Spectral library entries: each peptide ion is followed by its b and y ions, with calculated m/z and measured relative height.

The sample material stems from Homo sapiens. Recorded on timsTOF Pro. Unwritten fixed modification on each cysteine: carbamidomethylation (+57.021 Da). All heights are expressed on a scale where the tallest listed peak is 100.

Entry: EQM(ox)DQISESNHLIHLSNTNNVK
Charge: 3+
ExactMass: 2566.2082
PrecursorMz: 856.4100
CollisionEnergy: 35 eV
msms:
  1252.701: 19  # y(11)
  1155.561: 31  # y(20)(2+)
  1139.617: 17  # y(10)
  1082.043: 46  # y(19)(2+)
  1064.420: 23  # b(9)
  1026.533: 28  # y(9)
  1024.530: 36  # y(18)(2+)
  960.500: 87  # y(17)(2+)
  903.958: 54  # y(16)(2+)
  896.420: 46  # b(15)(2+)
  889.474: 57  # y(8)
  860.442: 36  # y(15)(2+)
  795.921: 59  # y(14)(2+)
  776.390: 39  # y(7)
  761.313: 42  # b(6)
  714.807: 57  # b(12)(2+)
  695.383: 54  # y(12)(2+)
  648.229: 61  # b(5)
  575.315: 42  # y(5)
  520.171: 46  # b(4)
  513.770: 74  # y(9)(2+)
  474.267: 43  # y(4)
  405.144: 100  # b(3)
  258.108: 65  # b(2)

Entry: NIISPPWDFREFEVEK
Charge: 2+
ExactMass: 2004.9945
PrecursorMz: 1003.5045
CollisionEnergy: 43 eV
msms:
  1665.791: 56  # y(13)
  1481.706: 10  # y(11)
  1083.547: 53  # y(8)
  923.462: 26  # b(8)
  622.356: 37  # b(6)
  525.303: 57  # b(5)
  428.250: 69  # b(4)
  375.224: 62  # y(3)
  341.218: 100  # b(3)
  228.134: 69  # b(2)

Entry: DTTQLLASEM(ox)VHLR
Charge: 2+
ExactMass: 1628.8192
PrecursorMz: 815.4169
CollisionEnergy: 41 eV
msms:
  1184.646: 9  # y(10)
  1106.503: 8  # b(10)
  1071.562: 19  # y(9)
  959.468: 57  # b(9)
  958.477: 50  # y(8)
  887.440: 22  # y(7)
  800.408: 68  # y(6)
  743.393: 33  # b(7)
  672.356: 36  # b(6)
  671.366: 46  # y(5)
  559.272: 100  # b(5)
  524.330: 41  # y(4)
  446.188: 42  # b(4)
  425.262: 63  # y(3)
  288.203: 65  # y(2)
  217.082: 43  # b(2)

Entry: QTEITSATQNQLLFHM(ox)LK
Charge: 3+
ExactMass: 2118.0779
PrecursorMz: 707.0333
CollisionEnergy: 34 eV
msms:
  1388.735: 13  # y(11)
  1287.688: 28  # y(10)
  1159.629: 57  # y(9)
  1074.506: 25  # b(10)
  1045.586: 60  # y(8)
  996.017: 47  # y(17)(2+)
  960.463: 78  # b(9)
  945.493: 43  # y(16)(2+)
  917.528: 52  # y(7)
  880.972: 63  # y(15)(2+)
  832.405: 24  # b(8)
  824.430: 75  # y(14)(2+)
  804.444: 67  # y(6)
  773.906: 93  # y(13)(2+)
  731.357: 40  # b(7)
  730.390: 11  # y(12)(2+)
  694.871: 100  # y(11)(2+)
  691.360: 71  # y(5)
  660.320: 30  # b(6)
  644.348: 75  # y(10)(2+)
  544.291: 56  # y(4)
  523.297: 37  # y(8)(2+)
  472.240: 43  # b(4)
  407.232: 52  # y(3)
  402.725: 67  # y(6)(2+)
  359.156: 51  # b(3)
  230.114: 57  # b(2)

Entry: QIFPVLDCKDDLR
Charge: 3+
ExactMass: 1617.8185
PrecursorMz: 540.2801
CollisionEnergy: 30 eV
msms:
  1133.562: 37  # y(9)
  1034.494: 61  # y(8)
  921.409: 9  # y(7)
  813.451: 18  # b(7)
  806.383: 34  # y(6)
  698.424: 15  # b(6)
  689.345: 34  # y(11)(2+)
  646.352: 49  # y(5)
  615.811: 71  # y(10)(2+)
  567.285: 74  # y(9)(2+)
  518.257: 82  # y(4)
  517.750: 87  # y(8)(2+)
  486.271: 15  # b(4)
  461.208: 50  # y(7)(2+)
  403.695: 53  # y(6)(2+)
  403.230: 55  # y(3)
  389.218: 53  # b(3)
  323.680: 47  # y(5)(2+)
  288.203: 100  # y(2)
  242.150: 25  # b(2)

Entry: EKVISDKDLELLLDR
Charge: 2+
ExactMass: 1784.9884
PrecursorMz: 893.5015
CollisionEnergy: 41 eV
msms:
  986.552: 44  # y(8)
  800.451: 58  # b(7)
  758.441: 99  # y(6)
  516.314: 74  # y(4)
  470.297: 69  # b(4)
  403.230: 77  # y(3)
  357.213: 100  # b(3)

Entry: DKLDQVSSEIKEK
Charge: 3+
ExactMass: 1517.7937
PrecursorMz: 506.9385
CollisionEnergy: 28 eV
msms:
  1162.595: 15  # y(10)
  1115.558: 18  # b(10)
  1002.474: 4  # b(9)
  919.509: 8  # y(8)
  873.431: 18  # b(8)
  820.441: 100  # y(7)
  786.399: 4  # b(7)
  733.409: 38  # y(6)
  702.391: 24  # y(12)(2+)
  699.367: 35  # b(6)
  646.377: 47  # y(5)
  638.343: 18  # y(11)(2+)
  600.299: 48  # b(5)
  581.801: 25  # y(10)(2+)
  558.283: 8  # b(10)(2+)
  524.288: 21  # y(9)(2+)
  517.334: 44  # y(4)
  472.240: 45  # b(4)
  460.258: 20  # y(8)(2+)
  437.219: 14  # b(8)(2+)
  410.724: 34  # y(7)(2+)
  404.250: 33  # y(3)
  393.703: 20  # b(7)(2+)
  367.208: 27  # y(6)(2+)
  357.213: 49  # b(3)
  300.653: 17  # b(5)(2+)
  276.155: 9  # y(2)
  244.129: 22  # b(2)
  236.624: 27  # b(4)(2+)

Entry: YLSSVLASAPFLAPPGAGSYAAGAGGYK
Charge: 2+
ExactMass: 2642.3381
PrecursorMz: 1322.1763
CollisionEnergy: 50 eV
msms:
  1394.670: 12  # y(16)
  1323.633: 69  # y(15)
  1320.720: 64  # b(13)
  1249.683: 36  # b(12)
  1226.580: 49  # y(14)
  1001.469: 29  # y(11)
  989.530: 14  # b(10)
  944.447: 55  # y(10)
  892.477: 93  # b(9)
  857.415: 27  # y(9)
  821.440: 29  # b(8)
  734.408: 36  # b(7)
  694.352: 79  # y(8)
  663.371: 46  # b(6)
  623.315: 100  # y(7)
  552.278: 63  # y(6)
  550.287: 79  # b(5)
  495.256: 64  # y(5)
  424.219: 35  # y(4)

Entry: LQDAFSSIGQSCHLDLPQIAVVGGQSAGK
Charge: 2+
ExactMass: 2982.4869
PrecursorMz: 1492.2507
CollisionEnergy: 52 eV
msms:
  986.563: 37  # y(11)
  862.430: 50  # b(8)
  802.442: 11  # y(9)
  703.373: 48  # y(8)
  604.305: 100  # y(7)
  575.282: 43  # b(5)
  547.283: 11  # y(6)
  490.262: 50  # y(5)
  428.214: 34  # b(4)

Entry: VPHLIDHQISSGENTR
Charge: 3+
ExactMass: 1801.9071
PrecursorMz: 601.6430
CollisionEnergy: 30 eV
msms:
  863.422: 39  # y(8)
  852.427: 40  # y(15)(2+)
  812.441: 15  # b(7)
  803.900: 45  # y(14)(2+)
  750.338: 17  # y(7)
  735.371: 100  # y(13)(2+)
  707.360: 48  # b(13)(2+)
  678.829: 53  # y(12)(2+)
  675.382: 19  # b(6)
  663.306: 54  # y(6)
  576.274: 52  # y(5)
  519.252: 16  # y(4)
  496.244: 85  # y(9)(2+)
  470.754: 94  # b(8)(2+)
  406.724: 42  # b(7)(2+)
  390.210: 41  # y(3)
  332.156: 48  # y(6)(2+)
  276.167: 19  # y(2)

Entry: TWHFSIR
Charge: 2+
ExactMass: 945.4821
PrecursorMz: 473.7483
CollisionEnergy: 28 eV
msms:
  845.442: 19  # y(6)
  659.362: 84  # y(5)
  659.294: 18  # b(5)
  522.303: 100  # y(4)
  425.193: 8  # b(3)
  375.235: 21  # y(3)
  288.203: 20  # y(2)

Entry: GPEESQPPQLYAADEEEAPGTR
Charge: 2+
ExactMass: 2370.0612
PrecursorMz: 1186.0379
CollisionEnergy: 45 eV
msms:
  1612.713: 83  # b(15)
  1226.569: 31  # b(11)
  1145.507: 17  # y(11)
  1074.470: 77  # y(10)
  1063.505: 66  # b(10)
  1003.433: 38  # y(9)
  628.257: 100  # b(6)
  501.278: 75  # y(5)
  430.241: 17  # y(4)

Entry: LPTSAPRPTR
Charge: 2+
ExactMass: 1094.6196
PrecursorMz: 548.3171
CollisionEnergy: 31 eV
msms:
  982.543: 26  # y(9)
  921.515: 22  # b(9)
  885.490: 58  # y(8)
  820.468: 35  # b(8)
  784.442: 47  # y(7)
  723.415: 40  # b(7)
  697.410: 42  # y(6)
  626.373: 47  # y(5)
  470.261: 62  # b(5)
  399.224: 48  # b(4)
  373.219: 100  # y(3)
  312.192: 22  # b(3)
  276.167: 78  # y(2)
  211.144: 60  # b(2)